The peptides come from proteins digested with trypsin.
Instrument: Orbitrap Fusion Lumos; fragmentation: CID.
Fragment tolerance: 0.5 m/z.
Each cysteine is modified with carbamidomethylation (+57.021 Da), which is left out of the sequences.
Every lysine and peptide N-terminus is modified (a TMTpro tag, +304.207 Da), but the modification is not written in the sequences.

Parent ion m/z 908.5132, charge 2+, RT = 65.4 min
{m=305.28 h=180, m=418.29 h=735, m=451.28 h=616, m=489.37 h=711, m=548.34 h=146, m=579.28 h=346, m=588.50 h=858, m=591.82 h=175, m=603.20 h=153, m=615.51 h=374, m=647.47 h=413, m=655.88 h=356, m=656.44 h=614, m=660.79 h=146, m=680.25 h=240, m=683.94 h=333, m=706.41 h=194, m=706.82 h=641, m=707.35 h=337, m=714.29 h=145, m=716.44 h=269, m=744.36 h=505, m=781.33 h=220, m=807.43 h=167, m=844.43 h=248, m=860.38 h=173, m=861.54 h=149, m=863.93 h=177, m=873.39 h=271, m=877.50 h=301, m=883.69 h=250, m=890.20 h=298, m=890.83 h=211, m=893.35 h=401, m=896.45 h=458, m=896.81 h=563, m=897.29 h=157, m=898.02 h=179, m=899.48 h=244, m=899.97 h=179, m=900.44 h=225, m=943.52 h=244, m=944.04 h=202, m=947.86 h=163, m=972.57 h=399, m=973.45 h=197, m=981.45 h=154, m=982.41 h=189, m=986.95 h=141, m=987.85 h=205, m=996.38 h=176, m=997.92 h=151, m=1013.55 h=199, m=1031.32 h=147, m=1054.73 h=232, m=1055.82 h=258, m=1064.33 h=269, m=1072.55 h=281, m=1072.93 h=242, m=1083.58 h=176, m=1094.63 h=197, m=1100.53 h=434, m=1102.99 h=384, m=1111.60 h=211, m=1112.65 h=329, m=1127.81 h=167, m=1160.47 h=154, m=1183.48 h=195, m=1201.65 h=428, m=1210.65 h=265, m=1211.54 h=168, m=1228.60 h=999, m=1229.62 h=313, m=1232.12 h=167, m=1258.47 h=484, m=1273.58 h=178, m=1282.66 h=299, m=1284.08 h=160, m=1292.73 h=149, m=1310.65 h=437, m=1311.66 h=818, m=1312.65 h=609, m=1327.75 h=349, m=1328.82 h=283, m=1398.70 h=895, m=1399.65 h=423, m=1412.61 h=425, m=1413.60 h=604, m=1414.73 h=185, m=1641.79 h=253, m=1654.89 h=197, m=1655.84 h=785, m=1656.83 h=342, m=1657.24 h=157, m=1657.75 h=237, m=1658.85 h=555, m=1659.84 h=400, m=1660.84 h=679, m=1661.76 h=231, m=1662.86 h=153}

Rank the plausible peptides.
LAVQQVEEAQQLR [99%]

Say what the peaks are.
418.29 -> b1 | 489.37 -> b2 | 588.50 -> b3 | 716.44 -> b4 | 744.36 -> y6 | 844.43 -> b5 | 873.39 -> y7 | 899.48 -> precursor-H2O 2+ | 943.52 -> b6 | 972.57 -> y8 | 973.45 -> y8 isotope | 1072.55 -> b7 | 1100.53 -> y9 | 1201.65 -> b8 | 1228.60 -> y10 | 1229.62 -> y10 isotope | 1327.75 -> y11 | 1328.82 -> y11 isotope | 1398.70 -> y12 | 1399.65 -> y12 isotope | 1641.79 -> b12

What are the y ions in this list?
y6, y7, y8, y9, y10, y11 and y12.